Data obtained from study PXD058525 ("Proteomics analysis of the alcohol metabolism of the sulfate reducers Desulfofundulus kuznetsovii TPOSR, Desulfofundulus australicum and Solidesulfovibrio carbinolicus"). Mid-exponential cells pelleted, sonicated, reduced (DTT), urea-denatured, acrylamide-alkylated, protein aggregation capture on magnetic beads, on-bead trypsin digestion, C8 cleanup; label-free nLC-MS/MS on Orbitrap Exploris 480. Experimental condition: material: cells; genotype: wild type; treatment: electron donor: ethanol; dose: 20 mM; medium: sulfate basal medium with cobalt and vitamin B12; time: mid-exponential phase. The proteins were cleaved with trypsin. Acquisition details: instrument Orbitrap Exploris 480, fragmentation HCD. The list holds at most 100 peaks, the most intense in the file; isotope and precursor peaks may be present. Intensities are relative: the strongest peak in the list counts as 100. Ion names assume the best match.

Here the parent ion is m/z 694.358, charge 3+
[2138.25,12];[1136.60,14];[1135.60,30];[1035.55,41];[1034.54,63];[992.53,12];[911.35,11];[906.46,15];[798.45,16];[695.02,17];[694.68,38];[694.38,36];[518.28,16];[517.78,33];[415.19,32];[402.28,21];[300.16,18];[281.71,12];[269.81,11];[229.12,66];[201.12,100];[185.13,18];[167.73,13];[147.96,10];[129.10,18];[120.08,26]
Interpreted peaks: 120.08 F immonium | 129.10 y1-H2O | 185.13 int(LA) | 201.12 a2 | 229.12 b2 | 300.16 b3 | 402.28 y3 | 415.19 b4 | 517.78 y9++ | 518.28 y9++ iso1 | 1034.54 y9 | 1035.55 y9 iso1 | 1135.60 y10 | 1136.60 y10 iso1
Possible peptides: {"DLADIEAFATPAFMADVRK": 0.90}
Backbone bonds with an ion: 6 of 18 | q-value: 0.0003 | Protein match: Tim44 domain-containing protein (C3Y92_04160, A0A4P6HMY5) | Residues: 218-236 | Order taken from the database: D1-L2, I5-A9, P11-D16, V17-K19